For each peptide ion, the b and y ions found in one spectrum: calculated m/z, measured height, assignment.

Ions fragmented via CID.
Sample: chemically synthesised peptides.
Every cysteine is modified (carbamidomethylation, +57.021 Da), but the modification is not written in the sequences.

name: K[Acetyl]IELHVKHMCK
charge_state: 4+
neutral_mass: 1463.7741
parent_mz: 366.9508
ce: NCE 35
mz: [142.60,147.11,154.08,219.60,268.14,284.20,288.13,297.52,307.14,313.83,332.19,343.21,351.52,352.17,381.73,386.89,394.54,401.71,413.24,432.23,438.18,440.23,445.78,470.24,514.31,526.32,575.24,579.83,591.30,647.84,663.38,703.34,762.45,802.41]
relInt: [8,3,1,4,1,26,43,1,11,23,19,17,100,94,2,2,26,47,28,69,36,10,8,20,5,27,14,3,24,1,4,2,6,1]
annotation: ["b2 2+","y1","y2 2+","y3 2+","y6 3+","b2","y4 2+","b7 3+","y2","y7 3+","b5 2+","b8 3+","y8 3+","y5 2+","b6 2+","b9 3+","y9 3+","y6 2+","b3","y10 3+","y3","b10 3+","b7 2+","y7 2+","b8 2+","b4","y4","b9 2+","y9 2+","y10 2+","b5","y5","b6","y6"]

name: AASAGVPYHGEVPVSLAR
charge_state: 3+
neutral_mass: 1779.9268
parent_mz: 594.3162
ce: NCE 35
mz: [230.11,301.15,321.70,358.17,446.27,457.24,532.80,545.34,570.28,642.39,662.85,712.39,741.46,776.42,819.93,927.53,1139.55]
relInt: [2,4,19,2,4,9,1,1,14,15,95,21,100,26,72,1,4]
annotation: ["b3","b4","y6 2+","b5","y4","b6","y10 2+","y5","b12 2+","y6","y12 2+","y13 2+","y7","y15 2+","y16 2+","y9","b12"]

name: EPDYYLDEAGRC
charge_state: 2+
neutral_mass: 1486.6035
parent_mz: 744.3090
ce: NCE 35
mz: [335.15,392.17,463.21,492.22,505.19,573.75,592.25,631.26,655.29,668.26,679.79,707.28,781.34,820.36,896.37,983.43,1025.41,1096.45,1146.49,1261.52,1309.57]
relInt: [7,46,47,1,2,7,34,2,6,4,5,90,3,100,3,52,3,3,4,2,3]
annotation: ["y2","y3","y4","y8 2+","b4","y9 2+","y5","y10 2+","b11 2+","b5","y11 2+","y6","b6","y7","b7","y8","b8","b9","y9","y10","b11"]

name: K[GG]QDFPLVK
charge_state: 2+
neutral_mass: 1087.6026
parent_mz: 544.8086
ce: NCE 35
mz: [246.18,359.27,359.71,365.68,371.20,422.22,456.32,471.76,486.23,603.39,633.30,718.41,730.35,843.44,846.47,942.50]
relInt: [13,5,1,4,21,2,61,2,37,56,31,100,26,26,15,45]
annotation: ["y2","y3","y6 2+","b5 2+","b2","b6 2+","y4","b7 2+","b3","y5","b4","y6","b5","b6","y7","b7"]

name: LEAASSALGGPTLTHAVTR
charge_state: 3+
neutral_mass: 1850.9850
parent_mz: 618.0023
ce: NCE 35
mz: [243.13,314.17,385.21,472.24,498.29,526.80,555.31,559.27,583.33,611.85,630.31,647.37,684.38,690.88,734.40,743.39,769.92,797.46,800.41,805.44,869.96]
relInt: [10,5,3,3,3,14,33,2,2,9,2,11,1,17,32,4,20,2,2,100,6]
annotation: ["b2","b3","b4","b5","y9 2+","y10 2+","y11 2+","b6","y5","y12 2+","b7","y13 2+","y6","y14 2+","y15 2+","b8","y16 2+","y7","b9","y17 2+","y18 2+"]

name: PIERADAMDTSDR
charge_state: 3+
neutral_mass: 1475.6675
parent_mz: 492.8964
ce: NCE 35
mz: [175.12,189.09,211.14,239.62,248.65,284.17,290.15,297.13,341.68,362.65,377.18,442.72,478.23,496.29,500.23,550.76,567.32,569.25,593.25,594.27,633.77,651.79,682.35,690.31,724.29,753.39,795.33,884.43,999.46]
relInt: [9,1,9,2,2,1,2,2,37,10,42,18,49,1,25,9,2,9,76,18,100,8,8,74,10,41,16,10,4]
annotation: ["y1","y3 2+","b2","y4 2+","b4 2+","b5 2+","y2","y5 2+","b6 2+","y6 2+","y3","b8 2+","y4","b4","b9 2+","b10 2+","b5","y10 2+","y5","b11 2+","y11 2+","b12 2+","b6","y12 2+","y6","b7","y7","b8","b9"]

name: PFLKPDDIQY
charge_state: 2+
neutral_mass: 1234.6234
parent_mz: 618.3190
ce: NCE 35
mz: [182.08,245.13,292.18,310.14,358.21,407.21,423.22,463.75,486.31,496.26,527.78,569.79,583.36,698.39,750.33,813.41,878.43,926.50,1054.56]
relInt: [4,2,15,10,6,5,3,11,10,3,100,5,1,5,9,12,4,44,19]
annotation: ["y1","b2","b5 2+","y2","b3","b7 2+","y3","b8 2+","b4","y8 2+","b9 2+","y9 2+","b5","b6","y6","b7","y7","b8","b9"]

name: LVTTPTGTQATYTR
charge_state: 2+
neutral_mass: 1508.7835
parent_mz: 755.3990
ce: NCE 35
mz: [314.21,415.26,439.23,540.28,548.28,598.80,611.31,613.36,649.32,670.38,698.86,739.37,840.42,897.44,899.48,970.52,998.49,1071.57,1095.54,1196.59,1234.63,1297.64]
relInt: [2,5,5,6,50,10,5,2,25,2,5,6,2,7,2,3,3,1,100,11,2,9]
annotation: ["b3","b4","y3","y4","y10 2+","y11 2+","y5","b6","y12 2+","b7","y13 2+","y6","y7","y8","b9","b10","y9","b11","y10","y11","b12","y12"]